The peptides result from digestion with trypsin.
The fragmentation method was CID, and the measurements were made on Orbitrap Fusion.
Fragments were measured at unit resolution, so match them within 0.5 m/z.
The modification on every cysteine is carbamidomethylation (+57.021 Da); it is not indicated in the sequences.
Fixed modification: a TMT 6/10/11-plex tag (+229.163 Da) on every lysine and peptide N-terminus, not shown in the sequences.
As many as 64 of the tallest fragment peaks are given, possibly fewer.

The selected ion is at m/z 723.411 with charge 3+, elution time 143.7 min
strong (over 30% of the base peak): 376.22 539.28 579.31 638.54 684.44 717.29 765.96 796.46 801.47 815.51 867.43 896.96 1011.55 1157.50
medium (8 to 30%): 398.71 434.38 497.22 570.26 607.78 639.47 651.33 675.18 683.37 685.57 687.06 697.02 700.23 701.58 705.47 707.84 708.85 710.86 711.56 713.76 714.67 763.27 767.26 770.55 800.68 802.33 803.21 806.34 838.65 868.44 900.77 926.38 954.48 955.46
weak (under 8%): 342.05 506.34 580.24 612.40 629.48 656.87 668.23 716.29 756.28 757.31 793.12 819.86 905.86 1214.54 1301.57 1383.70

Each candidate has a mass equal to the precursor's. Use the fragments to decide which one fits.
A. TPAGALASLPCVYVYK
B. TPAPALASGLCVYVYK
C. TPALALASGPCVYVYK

C, which is TPALALASGPCVYVYK.

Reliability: 0.99
Labelled peaks: 376.22: y1 +K, 539.28: y2 +Y, 638.54: y3 +V, 801.47: y4 +Y, 1157.50: y7 +PCV, 579.31: y7^2, 1214.54: y8 +G, 607.78: y8^2, 1301.57: y9 +S, 651.33: y9^2, 687.06: y10^2 +A, 612.40: b4, 683.37: b5 +A, 796.46: b6 +L, 398.71: b6^2, 867.43: b7 +A, 434.38: b7^2, 954.48: b8 +S, 1011.55: b9 +G, 506.34: b9^2, 684.44: b12^2 +PCV, 765.96: b13^2 +Y, 815.51: b14^2 +V, 896.96: b15^2 +Y, 497.22: b9-H2O^2, 806.34: b14-H2O^2, 717.29: prec-H2O^3, 639.47: y3 iso1, 802.33: y4 iso1, 868.44: b7 iso1, 955.46: b8 iso1